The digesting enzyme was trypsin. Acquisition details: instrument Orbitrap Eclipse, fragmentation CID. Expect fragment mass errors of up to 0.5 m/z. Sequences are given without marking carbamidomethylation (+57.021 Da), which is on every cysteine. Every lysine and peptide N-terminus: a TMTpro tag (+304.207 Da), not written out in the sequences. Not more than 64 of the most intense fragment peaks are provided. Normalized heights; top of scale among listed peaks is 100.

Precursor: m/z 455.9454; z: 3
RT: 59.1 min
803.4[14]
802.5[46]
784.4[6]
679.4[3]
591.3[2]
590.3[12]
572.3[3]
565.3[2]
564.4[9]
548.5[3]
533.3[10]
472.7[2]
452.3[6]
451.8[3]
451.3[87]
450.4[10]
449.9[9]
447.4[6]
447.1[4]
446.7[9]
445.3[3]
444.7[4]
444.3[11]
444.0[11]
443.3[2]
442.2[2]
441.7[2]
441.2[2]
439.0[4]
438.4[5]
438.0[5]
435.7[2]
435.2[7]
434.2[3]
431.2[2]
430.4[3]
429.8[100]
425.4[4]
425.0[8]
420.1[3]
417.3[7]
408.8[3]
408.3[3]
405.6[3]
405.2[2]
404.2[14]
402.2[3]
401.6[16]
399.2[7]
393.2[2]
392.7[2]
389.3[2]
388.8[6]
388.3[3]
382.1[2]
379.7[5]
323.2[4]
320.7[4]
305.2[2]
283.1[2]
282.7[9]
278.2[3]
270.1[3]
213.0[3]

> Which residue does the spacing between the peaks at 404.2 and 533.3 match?
The gap amounts to 129.1; the matching residue is glutamate (E) at residue mass 129.0.

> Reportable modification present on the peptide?
None to report.

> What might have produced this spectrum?
VEGPDIK (very strong)

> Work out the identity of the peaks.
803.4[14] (b5 isotope)
802.5[46] (b5)
784.4[6] (n/a)
679.4[3] (y3)
591.3[2] (b3 isotope)
590.3[12] (b3)
572.3[3] (n/a)
565.3[2] (y2 isotope)
564.4[9] (y2)
548.5[3] (n/a)
533.3[10] (b2)
472.7[2] (n/a)
452.3[6] (n/a)
451.8[3] (n/a)
451.3[87] (y1)
450.4[10] (n/a)
449.9[9] (n/a)
447.4[6] (n/a)
447.1[4] (n/a)
446.7[9] (n/a)
445.3[3] (n/a)
444.7[4] (n/a)
444.3[11] (n/a)
444.0[11] (n/a)
443.3[2] (n/a)
442.2[2] (n/a)
441.7[2] (n/a)
441.2[2] (n/a)
439.0[4] (n/a)
438.4[5] (n/a)
438.0[5] (n/a)
435.7[2] (n/a)
435.2[7] (n/a)
434.2[3] (n/a)
431.2[2] (n/a)
430.4[3] (n/a)
429.8[100] (n/a)
425.4[4] (n/a)
425.0[8] (n/a)
420.1[3] (n/a)
417.3[7] (y5^2)
408.8[3] (n/a)
408.3[3] (n/a)
405.6[3] (n/a)
405.2[2] (b1 isotope)
404.2[14] (b1)
402.2[3] (n/a)
401.6[16] (b5^2)
399.2[7] (n/a)
393.2[2] (n/a)
392.7[2] (n/a)
389.3[2] (n/a)
388.8[6] (y4^2)
388.3[3] (n/a)
382.1[2] (n/a)
379.7[5] (n/a)
323.2[4] (n/a)
320.7[4] (n/a)
305.2[2] (n/a)
283.1[2] (n/a)
282.7[9] (y2^2)
278.2[3] (n/a)
270.1[3] (n/a)
213.0[3] (n/a)

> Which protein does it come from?
Orotate phosphoribosyltransferase (pyrE, A0A291QC38), residues 108 to 114.

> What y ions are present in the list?
y1, y2, y3, y4 and y5.

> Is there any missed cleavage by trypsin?
Zero missed sites.